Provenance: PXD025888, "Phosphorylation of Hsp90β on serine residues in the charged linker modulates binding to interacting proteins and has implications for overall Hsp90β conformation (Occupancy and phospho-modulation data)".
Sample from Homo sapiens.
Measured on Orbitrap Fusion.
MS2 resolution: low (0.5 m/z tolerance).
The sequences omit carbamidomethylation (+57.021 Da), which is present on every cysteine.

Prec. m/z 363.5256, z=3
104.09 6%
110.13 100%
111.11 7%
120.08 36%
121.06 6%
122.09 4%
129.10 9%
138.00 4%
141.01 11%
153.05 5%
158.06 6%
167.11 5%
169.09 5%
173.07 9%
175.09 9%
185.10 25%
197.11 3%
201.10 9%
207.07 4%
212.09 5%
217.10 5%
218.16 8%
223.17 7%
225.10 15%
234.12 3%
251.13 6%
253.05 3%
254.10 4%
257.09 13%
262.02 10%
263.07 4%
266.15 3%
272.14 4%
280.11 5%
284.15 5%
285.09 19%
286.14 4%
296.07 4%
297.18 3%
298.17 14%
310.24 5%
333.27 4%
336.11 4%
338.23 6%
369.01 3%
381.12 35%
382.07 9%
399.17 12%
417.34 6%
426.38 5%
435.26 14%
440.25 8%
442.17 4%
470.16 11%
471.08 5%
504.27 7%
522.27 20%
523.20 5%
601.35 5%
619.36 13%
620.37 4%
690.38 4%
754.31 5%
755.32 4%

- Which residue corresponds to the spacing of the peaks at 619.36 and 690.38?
  The peaks are 71.02 apart, matching alanine (A) with residue mass 71.04.

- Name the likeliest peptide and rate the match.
  HFNAPSHIR(+10) - very high, 99%

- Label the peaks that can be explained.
  110.13 H immonium, 120.08 F immonium, 167.11 y1-H2O, 175.09 y4+++, 185.10 y1, 218.16 y3++, 257.09 a2, 262.02 y4++, 284.15 b5++, 285.09 b2, 298.17 y2, 310.24 y5++, 381.12 b3-H2O, 382.07 b3-H2O iso1, 399.17 b3, 435.26 y3, 470.16 b4, 471.08 b4 iso1, 522.27 y4, 523.20 y4 iso1, 619.36 y5, 620.37 y5 iso1, 690.38 y6

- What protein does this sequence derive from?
  Large ribosomal subunit protein uL24 (RPL26, P61254), residues 18 to 26.

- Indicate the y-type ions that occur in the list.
  y1, y2, y3, y4, y5 and y6.